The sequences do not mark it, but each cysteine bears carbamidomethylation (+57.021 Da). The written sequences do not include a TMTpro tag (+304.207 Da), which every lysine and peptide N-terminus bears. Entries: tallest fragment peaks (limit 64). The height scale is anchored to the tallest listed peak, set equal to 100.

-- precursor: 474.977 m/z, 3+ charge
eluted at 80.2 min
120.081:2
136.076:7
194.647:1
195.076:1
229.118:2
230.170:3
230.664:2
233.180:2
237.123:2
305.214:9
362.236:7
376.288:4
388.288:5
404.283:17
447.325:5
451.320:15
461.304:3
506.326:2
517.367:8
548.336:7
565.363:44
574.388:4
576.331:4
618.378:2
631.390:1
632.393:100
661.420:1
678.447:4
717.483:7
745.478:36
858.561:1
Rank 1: VIDIINK (70%); or VLDLINK (25%)
Mass alone cannot separate the I and L versions.
Peak assignments (top candidate):
internal ID 229.118
whole tag 305.214
a1 376.288
b1 404.283
y1 451.320
b2 517.367
y2-NH3 548.336
y2 565.363
b3 632.393
y3-NH3 661.420
y3 678.447
a4 717.483
b4 745.478
b5 858.561

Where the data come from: Taxon: Rattus norvegicus. The sample: material: hippocampus; time: aged (70 weeks old at start); tmt mix: ethanol gavage and water gavage rats; fraction: 18. Enzymatic digestion was performed using trypsin. The peptides were measured on Q Exactive HF.